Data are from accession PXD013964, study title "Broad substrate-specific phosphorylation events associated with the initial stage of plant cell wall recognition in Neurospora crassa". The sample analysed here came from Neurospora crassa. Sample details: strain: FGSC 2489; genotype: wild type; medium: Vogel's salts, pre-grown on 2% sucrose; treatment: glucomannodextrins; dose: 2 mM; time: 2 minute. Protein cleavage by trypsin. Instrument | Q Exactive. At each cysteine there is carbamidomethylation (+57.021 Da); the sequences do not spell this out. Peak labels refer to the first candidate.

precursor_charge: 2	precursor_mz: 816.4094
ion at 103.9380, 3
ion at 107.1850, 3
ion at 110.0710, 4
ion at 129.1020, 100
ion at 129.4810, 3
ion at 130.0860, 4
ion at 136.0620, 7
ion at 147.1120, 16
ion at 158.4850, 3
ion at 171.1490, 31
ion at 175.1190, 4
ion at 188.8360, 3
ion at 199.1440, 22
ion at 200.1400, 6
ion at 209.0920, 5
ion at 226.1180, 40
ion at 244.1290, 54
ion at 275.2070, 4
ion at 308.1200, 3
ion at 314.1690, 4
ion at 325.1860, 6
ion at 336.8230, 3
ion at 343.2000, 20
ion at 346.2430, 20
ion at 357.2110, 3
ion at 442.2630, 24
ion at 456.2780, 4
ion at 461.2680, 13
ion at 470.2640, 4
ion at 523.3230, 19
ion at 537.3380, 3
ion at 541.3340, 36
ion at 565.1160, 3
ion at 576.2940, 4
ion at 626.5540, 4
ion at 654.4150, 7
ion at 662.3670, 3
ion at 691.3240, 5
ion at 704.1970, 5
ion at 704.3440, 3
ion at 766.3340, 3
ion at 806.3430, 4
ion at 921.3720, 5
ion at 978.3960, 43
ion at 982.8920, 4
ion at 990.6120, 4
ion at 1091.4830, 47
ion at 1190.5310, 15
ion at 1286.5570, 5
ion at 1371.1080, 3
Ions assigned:
- y1 +K, 147.1120
- y2 +K, 275.2070
- y3 +A, 346.2430
- y4 +D, 461.2680
- y5 +D, 576.2940
- y6 +D, 691.3240
- y7 +D, 806.3430
- y8 +D, 921.3720
- y9 +G, 978.3960
- y10 +I, 1091.4830
- y11 +V, 1190.5310
- b2 +VV, 199.1440
- b3 +D, 314.1690
- b4 +K, 442.2630
- b5 +V, 541.3340
- b6 +I, 654.4150
- b12, 1286.5570
- y1-H2O, 129.1020
- y1-NH3, 130.0860
- b5-H2O, 523.3230
- a2, 171.1490
- internal AK, 200.1400
- internal DK, 244.1290
- internal DKVI, 456.2780
Match: VVDKVIGDDDDDAKK
Est. probability: 0.99
Other possibilities: n/a
Elemental formula: C68H114N18O28
Calculated mass: 1630.8050 Da
Precursor mass error: -0.5 ppm
Species: Neurospora crassa
Observed mass: 1630.804 Da
Order not shown by the fragments: none